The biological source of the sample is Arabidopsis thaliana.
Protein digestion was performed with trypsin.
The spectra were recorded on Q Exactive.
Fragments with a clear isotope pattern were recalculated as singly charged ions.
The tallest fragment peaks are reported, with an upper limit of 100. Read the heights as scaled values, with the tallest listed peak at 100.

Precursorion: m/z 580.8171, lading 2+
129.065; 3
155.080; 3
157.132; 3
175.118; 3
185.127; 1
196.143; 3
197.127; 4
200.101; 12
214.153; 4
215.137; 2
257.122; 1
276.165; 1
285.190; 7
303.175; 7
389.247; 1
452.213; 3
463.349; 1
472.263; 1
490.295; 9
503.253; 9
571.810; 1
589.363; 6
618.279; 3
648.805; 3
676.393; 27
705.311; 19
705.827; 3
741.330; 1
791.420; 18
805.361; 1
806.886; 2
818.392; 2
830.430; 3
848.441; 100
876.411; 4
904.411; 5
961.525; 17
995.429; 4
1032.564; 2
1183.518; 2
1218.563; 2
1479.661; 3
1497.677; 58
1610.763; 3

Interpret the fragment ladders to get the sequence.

Converting the precursor at m/z 580.8171 (2+) to neutral mass gives 1159.620 Da.

y series | from C-terminus | start H2O + H+ (19.018):
y1 175.118: +156.100 = R
y2 276.165: +101.047 = T
y3 389.247: +113.082 = L/I
y4 490.295: +101.048 = T
y5 589.363: +99.068 = V
y6 676.393: +87.030 = S
y7 791.420: +115.027 = D
y8 848.441: +57.021 = G
y9 961.525: +113.084 = L/I
y10 1032.564: +71.039 = A
Interval from the last y ion to the full peptide (MH+): 128.06 = a gap (could be Q, or A + G, in either order)

b ions: N-terminus first, starting mass one proton (1.007):
b? 129.065: +128.058 = a gap (could be Q, or A + G, in either order)
b? 200.101: +71.036 = A

From these steps alone: <gap 128.058>ALGDSVTLTR. Each L may be isoleucine.

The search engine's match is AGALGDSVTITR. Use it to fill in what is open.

Gap 128.058 -> AG (128.059)
Calculated mass 1159.620 Da; observed 1159.620 Da.

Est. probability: 99%
Fragment matches: 175.12 y1, 276.17 y2, 389.25 y3, 490.30 y4, 589.36 y5, 676.39 y6, 791.42 y7, 848.44 y8, 961.53 y9, 1032.56 y10, 129.07 b2, 200.10 b3, 830.43 y8-H2O, 472.26 y9-H2O 2+, 571.81 precursor-H2O 2+, 157.13 internal-AL-CO, 185.13 internal-AL, 197.13 internal-TI-H2O, 215.14 internal-TI